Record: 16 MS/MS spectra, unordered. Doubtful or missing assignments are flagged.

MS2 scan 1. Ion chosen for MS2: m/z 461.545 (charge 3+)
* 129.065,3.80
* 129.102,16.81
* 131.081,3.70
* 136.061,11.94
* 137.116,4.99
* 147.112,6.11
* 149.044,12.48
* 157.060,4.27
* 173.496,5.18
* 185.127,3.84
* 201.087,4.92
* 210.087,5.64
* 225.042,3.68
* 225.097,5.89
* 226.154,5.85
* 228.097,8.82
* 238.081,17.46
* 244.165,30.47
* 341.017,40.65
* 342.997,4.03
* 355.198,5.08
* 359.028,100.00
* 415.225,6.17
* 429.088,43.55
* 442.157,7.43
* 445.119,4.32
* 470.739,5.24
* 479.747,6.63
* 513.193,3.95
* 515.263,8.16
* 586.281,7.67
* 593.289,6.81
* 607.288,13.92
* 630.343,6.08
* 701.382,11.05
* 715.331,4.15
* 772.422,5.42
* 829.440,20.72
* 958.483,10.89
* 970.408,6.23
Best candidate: VS[Phospho]SAEGAAKEEPK
ID confidence: 70%
Could also be: VSS[Phospho]AEGAAKEEPK (30%)
Assigned peaks (best match): y1-18 = 129.102, y1 = 147.112, y2-18 = 226.154, y2 = 244.165, y3-18 = 355.198, y8(2+) = 415.225, y9-18(2+) = 470.739, y9(2+) = 479.747, y10(2+) = 515.263, y12-98(2+) = 593.289, y5 = 630.343, y6 = 701.382, y7 = 772.422, y8 = 829.440, y9 = 958.483

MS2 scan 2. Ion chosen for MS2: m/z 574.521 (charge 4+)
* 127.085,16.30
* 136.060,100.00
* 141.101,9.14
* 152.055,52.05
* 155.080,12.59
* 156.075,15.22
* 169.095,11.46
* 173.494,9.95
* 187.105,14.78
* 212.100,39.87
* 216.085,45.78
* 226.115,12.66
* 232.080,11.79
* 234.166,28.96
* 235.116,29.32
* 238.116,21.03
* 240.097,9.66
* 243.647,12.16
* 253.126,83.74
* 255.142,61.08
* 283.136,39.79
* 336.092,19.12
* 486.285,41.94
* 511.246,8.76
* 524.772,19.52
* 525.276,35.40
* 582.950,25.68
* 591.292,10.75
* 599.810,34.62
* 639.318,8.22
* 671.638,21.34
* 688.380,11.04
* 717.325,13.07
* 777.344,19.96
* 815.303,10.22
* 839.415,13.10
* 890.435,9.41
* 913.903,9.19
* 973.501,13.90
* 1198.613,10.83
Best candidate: GPGAPAS[Phospho]PSASHPQGLDTTPK[Label:13C(6)15N(2)]PH
ID confidence: 90%
Could also be: GPGAPASPS[Phospho]ASHPQGLDTTPK[Label:13C(6)15N(2)]PH (5%)
Residues whose order the peaks leave open: G1-P2, P5-S7, P8-H12, P13-Q14, G15-D17, P20-K21
Assigned peaks (best match): a2 = 127.085, int AP-28 = 141.101, b2 = 155.080, y1 = 156.075, int AP = 169.095, b3 = 212.100, int PQ = 226.115, int PK[Label:13C(6)15N(2)] = 234.166, y2-18 = 235.116, y4(2+) = 243.647, y2 = 253.126, a4 = 255.142, b4 = 283.136, int PAS[Phospho] = 336.092, y4 = 486.285, int PQGLD = 511.246, y11-17(2+) = 591.292, y11(2+) = 599.810, y19(3+) = 671.638, y6 = 688.380, y16(2+) = 839.415, y17-18(2+) = 913.903, y9 = 973.501, y11 = 1198.613

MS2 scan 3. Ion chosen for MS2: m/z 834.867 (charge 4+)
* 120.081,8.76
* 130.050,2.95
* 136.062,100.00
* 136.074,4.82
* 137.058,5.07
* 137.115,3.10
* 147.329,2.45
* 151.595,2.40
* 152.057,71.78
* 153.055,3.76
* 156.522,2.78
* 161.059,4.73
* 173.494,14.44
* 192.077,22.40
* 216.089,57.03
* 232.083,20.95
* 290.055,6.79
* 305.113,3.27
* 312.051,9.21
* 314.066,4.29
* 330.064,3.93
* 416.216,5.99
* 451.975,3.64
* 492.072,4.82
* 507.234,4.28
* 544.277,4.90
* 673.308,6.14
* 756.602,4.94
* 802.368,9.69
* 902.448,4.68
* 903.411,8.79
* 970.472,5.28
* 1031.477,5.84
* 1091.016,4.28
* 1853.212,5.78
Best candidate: unknown

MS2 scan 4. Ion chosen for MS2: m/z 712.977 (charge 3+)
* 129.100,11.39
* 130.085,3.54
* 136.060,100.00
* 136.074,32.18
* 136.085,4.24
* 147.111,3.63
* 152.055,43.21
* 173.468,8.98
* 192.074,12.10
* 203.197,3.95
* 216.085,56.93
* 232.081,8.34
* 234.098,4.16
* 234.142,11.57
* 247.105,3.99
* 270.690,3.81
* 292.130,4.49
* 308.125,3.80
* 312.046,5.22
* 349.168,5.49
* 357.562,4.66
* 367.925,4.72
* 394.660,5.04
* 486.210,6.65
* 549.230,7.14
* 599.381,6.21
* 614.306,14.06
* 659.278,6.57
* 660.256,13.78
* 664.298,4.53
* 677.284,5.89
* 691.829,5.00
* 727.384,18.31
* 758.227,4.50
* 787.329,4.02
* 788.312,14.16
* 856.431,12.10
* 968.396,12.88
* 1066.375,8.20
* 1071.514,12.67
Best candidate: KINEELESQYQQS[Phospho]MDSK
ID confidence: 99%
Residues whose order the peaks leave open: K1-E5, S8-Q9, Y10-M14
Assigned peaks: y1-18 = 129.100, y1-17 = 130.085, immonium Y = 136.074, y1 = 147.111, y2 = 234.142, y3 = 349.168, int INEE = 486.210, y5-98 = 549.230, b5 = 614.306, y6-98 = 677.284, b6 = 727.384, y6-17 = 758.227, b7 = 856.431, y8-98 = 968.396, y8 = 1066.375, b9 = 1071.514

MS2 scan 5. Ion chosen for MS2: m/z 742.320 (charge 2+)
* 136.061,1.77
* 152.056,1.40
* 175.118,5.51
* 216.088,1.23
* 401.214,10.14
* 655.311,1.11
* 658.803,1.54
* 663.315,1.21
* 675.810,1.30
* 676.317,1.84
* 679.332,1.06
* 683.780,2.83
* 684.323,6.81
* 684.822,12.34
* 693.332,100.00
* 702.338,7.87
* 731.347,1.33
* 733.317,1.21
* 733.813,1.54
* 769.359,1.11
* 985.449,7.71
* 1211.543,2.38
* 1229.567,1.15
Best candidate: not identified

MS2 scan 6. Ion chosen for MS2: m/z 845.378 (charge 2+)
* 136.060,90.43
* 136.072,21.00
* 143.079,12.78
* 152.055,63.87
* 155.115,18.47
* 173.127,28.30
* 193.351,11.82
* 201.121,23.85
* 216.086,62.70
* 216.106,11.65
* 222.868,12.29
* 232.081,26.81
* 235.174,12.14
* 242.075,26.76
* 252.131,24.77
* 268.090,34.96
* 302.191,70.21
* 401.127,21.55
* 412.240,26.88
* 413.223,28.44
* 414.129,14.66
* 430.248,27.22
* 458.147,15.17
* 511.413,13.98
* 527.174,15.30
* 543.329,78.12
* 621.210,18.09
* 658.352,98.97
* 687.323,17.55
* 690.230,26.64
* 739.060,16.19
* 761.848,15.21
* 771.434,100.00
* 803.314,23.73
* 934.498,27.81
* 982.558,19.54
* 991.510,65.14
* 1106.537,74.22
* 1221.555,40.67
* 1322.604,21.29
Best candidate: LSS[Phospho]TDDGYIDLQFK[Label:13C(6)15N(2)]
ID confidence: 75%
Could also be: LS[Phospho]STDDGYIDLQFK[Label:13C(6)15N(2)] (25%)
Assigned peaks (best match): immonium Y = 136.072, a2 = 173.127, b2 = 201.121, y2 = 302.191, y3-18 = 412.240, y3-17 = 413.223, y3 = 430.248, y4 = 543.329, y5 = 658.352, y6 = 771.434, y7 = 934.498, y8 = 991.510, y9 = 1106.537, y10 = 1221.555, y11 = 1322.604

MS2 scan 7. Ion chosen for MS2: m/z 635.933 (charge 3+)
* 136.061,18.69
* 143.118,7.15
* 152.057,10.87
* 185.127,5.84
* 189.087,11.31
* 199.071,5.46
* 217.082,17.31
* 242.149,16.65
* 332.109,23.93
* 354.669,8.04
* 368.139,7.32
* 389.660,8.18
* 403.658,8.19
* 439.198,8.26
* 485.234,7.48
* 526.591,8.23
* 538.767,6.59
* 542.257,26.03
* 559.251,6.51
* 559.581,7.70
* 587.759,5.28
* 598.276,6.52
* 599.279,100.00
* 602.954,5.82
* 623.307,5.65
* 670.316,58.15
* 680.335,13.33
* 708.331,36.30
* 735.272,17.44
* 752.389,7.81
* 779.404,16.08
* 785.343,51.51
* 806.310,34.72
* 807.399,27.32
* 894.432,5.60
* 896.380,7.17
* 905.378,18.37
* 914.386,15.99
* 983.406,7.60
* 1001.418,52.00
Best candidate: S[Phospho]DSR[Label:13C(6)15N(4)]AQAVSEDAGGNEGR[Label:13C(6)15N(4)]
ID confidence: 55%
Could also be: SDS[Phospho]R[Label:13C(6)15N(4)]AQAVSEDAGGNEGR[Label:13C(6)15N(4)] (40%)
Assigned peaks (best match): y1 = 185.127, int SE-28 = 189.087, int SE-18 = 199.071, int SE = 217.082, y2 = 242.149, int SED = 332.109, b7-98(2+) = 354.669, b6(2+) = 368.139, b7(2+) = 403.658, y4 = 485.234, y5 = 542.257, y6 = 599.279, y7 = 670.316, b7-98 = 708.331, b6 = 735.272, y8 = 785.343, b7 = 806.310, b8-98 = 807.399, b9-98 = 894.432, y9-18 = 896.380, b8 = 905.378, y9 = 914.386, y10-18 = 983.406, y10 = 1001.418

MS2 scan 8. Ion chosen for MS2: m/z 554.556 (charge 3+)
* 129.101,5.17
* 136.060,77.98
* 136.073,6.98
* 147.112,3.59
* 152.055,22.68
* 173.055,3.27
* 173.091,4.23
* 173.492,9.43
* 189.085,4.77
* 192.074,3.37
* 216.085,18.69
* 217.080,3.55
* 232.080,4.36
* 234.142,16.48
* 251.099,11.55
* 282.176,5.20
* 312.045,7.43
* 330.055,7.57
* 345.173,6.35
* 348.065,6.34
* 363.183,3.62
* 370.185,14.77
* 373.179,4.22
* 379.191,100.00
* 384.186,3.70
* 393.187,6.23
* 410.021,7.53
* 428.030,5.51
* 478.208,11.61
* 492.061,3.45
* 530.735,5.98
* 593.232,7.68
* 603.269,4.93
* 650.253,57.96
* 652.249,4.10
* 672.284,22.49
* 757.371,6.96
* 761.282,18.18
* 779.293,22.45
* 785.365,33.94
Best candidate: SERTES[Phospho]LEGDDESK
ID confidence: 95%
Residues whose order the peaks leave open: S1-E2, T4-E5, S6-L7
Assigned peaks: y1-18 = 129.101, y1 = 147.112, int GD = 173.055, y3-18(2+) = 173.091, a2 = 189.085, b2 = 217.080, y2 = 234.142, y3-18 = 345.173, y3 = 363.183, b3 = 373.179, b7-98(2+) = 393.187, y4 = 478.208, y5 = 593.232, b5 = 603.269, y6 = 650.253, b6-98 = 672.284, y7-18 = 761.282, y7 = 779.293, b7-98 = 785.365

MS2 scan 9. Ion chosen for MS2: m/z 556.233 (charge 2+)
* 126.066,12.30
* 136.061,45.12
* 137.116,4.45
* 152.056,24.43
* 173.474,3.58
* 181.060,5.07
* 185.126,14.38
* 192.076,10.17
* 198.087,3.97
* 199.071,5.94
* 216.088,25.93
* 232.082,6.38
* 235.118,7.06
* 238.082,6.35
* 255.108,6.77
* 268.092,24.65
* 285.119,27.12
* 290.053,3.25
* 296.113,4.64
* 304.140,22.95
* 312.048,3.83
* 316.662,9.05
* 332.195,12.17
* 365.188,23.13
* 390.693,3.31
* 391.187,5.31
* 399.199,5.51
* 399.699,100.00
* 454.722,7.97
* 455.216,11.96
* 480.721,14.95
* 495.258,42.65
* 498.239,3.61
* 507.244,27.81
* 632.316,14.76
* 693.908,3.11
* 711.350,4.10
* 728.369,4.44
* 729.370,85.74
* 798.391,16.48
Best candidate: SQS[Phospho]PHYFR[Label:13C(6)15N(4)]
ID confidence: 99%
Residues whose order the peaks leave open: S1-S3
Assigned peaks: y1 = 185.126, b2-18 = 198.087, b2-17 = 199.071, int PH = 235.118, b3-98 = 285.119, y4(2+) = 316.662, y2 = 332.195, y5(2+) = 365.188, y6-98(2+) = 399.699, y3 = 495.258, prec-98(2+) = 507.244, y4 = 632.316, y5 = 729.370, y6-98 = 798.391

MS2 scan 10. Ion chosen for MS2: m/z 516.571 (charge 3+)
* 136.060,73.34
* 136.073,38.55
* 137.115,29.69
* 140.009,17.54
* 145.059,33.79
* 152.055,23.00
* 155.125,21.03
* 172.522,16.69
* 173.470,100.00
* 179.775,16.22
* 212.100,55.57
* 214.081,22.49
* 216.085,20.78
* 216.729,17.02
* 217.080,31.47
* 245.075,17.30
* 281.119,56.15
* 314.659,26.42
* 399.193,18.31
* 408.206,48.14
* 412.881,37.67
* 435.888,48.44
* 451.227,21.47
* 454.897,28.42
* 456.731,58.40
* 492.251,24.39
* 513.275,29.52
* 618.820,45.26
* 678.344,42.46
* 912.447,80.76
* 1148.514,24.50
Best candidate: SGS[Phospho]PNLPHSVSSYK[Label:13C(6)15N(2)]
ID confidence: 90%
Could also be: S[Phospho]GSPNLPHSVSSYK[Label:13C(6)15N(2)] (5%)
Residues whose order the peaks leave open: S1-G2, P4-N5, S9-V10, S11-Y13
Assigned peaks (best match): immonium Y = 136.073, y1-18 = 137.115, b2 = 145.059, y1 = 155.125, int PN = 212.100, b3-98 = 214.081, y7(2+) = 408.206, y11(3+) = 412.881, y8(2+) = 456.731, y4 = 492.251, y9(2+) = 513.275, y11(2+) = 618.820, y6 = 678.344, y8 = 912.447

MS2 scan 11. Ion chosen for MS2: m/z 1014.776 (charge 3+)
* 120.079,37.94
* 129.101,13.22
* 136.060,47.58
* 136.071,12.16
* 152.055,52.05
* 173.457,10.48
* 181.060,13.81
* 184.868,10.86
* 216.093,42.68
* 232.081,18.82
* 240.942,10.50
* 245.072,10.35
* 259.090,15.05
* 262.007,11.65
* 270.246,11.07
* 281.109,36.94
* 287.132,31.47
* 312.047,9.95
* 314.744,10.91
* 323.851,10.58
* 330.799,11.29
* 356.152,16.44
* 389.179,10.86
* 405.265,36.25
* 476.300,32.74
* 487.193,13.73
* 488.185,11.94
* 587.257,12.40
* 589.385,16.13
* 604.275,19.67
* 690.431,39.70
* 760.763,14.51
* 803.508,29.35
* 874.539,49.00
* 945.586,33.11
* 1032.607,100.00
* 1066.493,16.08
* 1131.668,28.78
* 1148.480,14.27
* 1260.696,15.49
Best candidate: SQASMVINS[Phospho]DT[Phospho]DDEEEVSAALTLAHLK[Label:13C(6)15N(2)]
ID confidence: 70%
Could also be: SQAS[Phospho]MVINS[Phospho]DTDDEEEVSAALTLAHLK[Label:13C(6)15N(2)] (20%); SQAS[Phospho]MVINSDT[Phospho]DDEEEVSAALTLAHLK[Label:13C(6)15N(2)] (5%)
Assigned peaks (best match): b2 = 216.093, int DE = 245.072, int EE = 259.090, b3 = 287.132, b4-18 = 356.152, int ASMV = 389.179, y3 = 405.265, y4 = 476.300, b5-18 = 487.193, b5-17 = 488.185, b6-17 = 587.257, y5 = 589.385, b6 = 604.275, y6 = 690.431, y7 = 803.508, y8 = 874.539, y9 = 945.586, y10 = 1032.607, y11 = 1131.668, y12 = 1260.696

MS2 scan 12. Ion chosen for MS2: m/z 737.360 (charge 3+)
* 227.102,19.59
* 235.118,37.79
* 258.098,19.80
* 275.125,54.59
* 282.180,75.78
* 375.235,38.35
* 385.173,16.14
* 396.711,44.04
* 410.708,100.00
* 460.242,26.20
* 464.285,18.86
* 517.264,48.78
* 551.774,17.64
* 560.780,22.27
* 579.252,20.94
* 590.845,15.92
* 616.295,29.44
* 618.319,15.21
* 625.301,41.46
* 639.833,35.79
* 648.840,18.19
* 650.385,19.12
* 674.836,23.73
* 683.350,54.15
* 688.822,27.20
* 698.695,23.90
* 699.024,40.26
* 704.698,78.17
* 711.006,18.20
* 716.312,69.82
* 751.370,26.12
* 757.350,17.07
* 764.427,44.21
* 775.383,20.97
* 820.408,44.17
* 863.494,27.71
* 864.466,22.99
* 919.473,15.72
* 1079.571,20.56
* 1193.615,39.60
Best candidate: R[Label:13C(6)15N(4)]PGQSFHVNSEVNSVLS[Phospho]PR[Label:13C(6)15N(4)]
ID confidence: 99%
Residues whose order the peaks leave open: R1-F6, N13-S17, P18-R19
Assigned peaks: y2 = 282.180, b7(2+) = 410.708, b8(2+) = 460.242, y4-98 = 464.285, b9(2+) = 517.264, b10-18(2+) = 551.774, b10(2+) = 560.780, b11-18(2+) = 616.295, b11(2+) = 625.301, y6-98 = 650.385, b12(2+) = 674.836, b6 = 683.350, prec-98(3+) = 704.698, y7-98 = 764.427, b7 = 820.408, y8-98 = 863.494, b8 = 919.473, y10-98 = 1079.571, y11-98 = 1193.615

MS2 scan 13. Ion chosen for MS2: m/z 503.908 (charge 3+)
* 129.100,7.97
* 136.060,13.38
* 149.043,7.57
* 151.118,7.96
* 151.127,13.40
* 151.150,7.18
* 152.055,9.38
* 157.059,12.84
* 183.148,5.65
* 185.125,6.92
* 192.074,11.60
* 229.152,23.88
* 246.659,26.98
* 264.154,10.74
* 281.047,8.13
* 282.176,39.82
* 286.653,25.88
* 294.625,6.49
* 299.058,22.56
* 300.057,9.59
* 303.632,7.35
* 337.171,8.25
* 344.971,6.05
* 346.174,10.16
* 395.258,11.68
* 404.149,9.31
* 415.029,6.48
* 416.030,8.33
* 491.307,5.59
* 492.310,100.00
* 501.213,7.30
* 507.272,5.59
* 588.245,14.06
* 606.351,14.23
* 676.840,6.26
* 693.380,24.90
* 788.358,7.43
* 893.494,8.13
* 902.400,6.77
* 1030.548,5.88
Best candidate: SS[Phospho]PQHSLSNPLPR[Label:13C(6)15N(4)]
ID confidence: 80%
Could also be: S[Phospho]SPQHSLSNPLPR[Label:13C(6)15N(4)] (15%)
Assigned peaks (best match): b2-98 = 157.059, y1 = 185.125, y4(2+) = 246.659, y2 = 282.176, b6-98(2+) = 303.632, y3 = 395.258, y4 = 492.310, y9-17(2+) = 507.272, y5 = 606.351, y6 = 693.380, y8 = 893.494, y9 = 1030.548

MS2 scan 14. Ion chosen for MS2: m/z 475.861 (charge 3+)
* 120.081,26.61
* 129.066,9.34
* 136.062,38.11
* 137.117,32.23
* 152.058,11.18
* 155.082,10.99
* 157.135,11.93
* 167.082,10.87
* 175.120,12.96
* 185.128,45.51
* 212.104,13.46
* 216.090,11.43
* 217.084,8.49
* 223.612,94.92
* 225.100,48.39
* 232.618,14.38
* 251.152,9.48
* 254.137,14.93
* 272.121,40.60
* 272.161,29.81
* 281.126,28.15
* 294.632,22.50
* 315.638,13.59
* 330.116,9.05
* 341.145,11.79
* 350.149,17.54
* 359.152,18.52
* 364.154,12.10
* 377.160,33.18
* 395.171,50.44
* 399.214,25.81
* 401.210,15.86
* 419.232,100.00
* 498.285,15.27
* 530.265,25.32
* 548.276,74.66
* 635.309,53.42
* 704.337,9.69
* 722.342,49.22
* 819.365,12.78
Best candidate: HSST[Phospho]PNSSEFSR[Label:13C(6)15N(4)]
ID confidence: 55%
Could also be: HSS[Phospho]TPNSSEFSR[Label:13C(6)15N(4)] (40%)
Assigned peaks (best match): immonium F = 120.081, y1 = 185.128, int PN = 212.104, int SE = 217.084, b2 = 225.100, y2 = 272.161, int SEF = 364.154, b4-98 = 395.171, y3 = 419.232, y4-18 = 530.265, y4 = 548.276, y5 = 635.309, y6-18 = 704.337, y6 = 722.342, y7-17 = 819.365

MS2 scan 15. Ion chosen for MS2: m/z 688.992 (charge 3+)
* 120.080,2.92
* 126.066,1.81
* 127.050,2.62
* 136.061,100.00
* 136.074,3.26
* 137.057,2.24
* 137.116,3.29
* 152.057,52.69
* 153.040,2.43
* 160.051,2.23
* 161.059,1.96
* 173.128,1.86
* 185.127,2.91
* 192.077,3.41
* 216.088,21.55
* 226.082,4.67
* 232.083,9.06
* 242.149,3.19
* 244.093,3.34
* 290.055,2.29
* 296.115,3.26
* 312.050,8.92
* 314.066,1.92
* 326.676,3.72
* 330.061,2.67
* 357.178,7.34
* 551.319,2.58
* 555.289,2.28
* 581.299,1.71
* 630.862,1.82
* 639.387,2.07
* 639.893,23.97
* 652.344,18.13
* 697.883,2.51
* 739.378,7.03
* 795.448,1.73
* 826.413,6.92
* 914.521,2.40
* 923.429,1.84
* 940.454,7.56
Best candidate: no reliable match

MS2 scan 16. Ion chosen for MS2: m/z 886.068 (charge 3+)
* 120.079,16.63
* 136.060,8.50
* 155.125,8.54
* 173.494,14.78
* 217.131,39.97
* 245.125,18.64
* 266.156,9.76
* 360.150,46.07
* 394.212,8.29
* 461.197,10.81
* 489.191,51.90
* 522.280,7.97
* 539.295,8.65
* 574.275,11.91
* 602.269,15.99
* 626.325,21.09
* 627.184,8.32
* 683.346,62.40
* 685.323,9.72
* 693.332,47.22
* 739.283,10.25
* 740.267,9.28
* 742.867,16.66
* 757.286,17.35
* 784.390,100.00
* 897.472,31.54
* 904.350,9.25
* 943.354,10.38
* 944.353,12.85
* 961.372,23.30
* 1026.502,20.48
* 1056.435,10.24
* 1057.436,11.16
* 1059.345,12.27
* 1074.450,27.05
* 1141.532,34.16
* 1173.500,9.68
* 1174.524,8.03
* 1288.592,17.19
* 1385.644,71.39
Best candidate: S[Phospho]ESNEDLFGLVPFDEITGSQQQK[Label:13C(6)15N(2)]
ID confidence: 55%
Could also be: SES[Phospho]NEDLFGLVPFDEITGSQQQK[Label:13C(6)15N(2)] (40%)
Assigned peaks (best match): immonium F = 120.079, y1 = 155.125, int PF-28 = 217.131, int PF = 245.125, y2-17 = 266.156, int PFD = 360.150, y3-17 = 394.212, int PFDE = 489.191, y4 = 539.295, int PFDEI = 602.269, y5 = 626.325, y6 = 683.346, y12(2+) = 693.332, y13(2+) = 742.867, b7-98 = 757.286, y7 = 784.390, y8 = 897.472, b8-98 = 904.350, b9-98 = 961.372, y9 = 1026.502, b9 = 1059.345, b10-98 = 1074.450, y10 = 1141.532, y11 = 1288.592, y12 = 1385.644

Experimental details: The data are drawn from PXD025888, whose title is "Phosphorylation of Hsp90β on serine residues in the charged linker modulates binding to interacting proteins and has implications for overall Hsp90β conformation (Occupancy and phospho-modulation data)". The material is from Homo sapiens. Run on Orbitrap Fusion.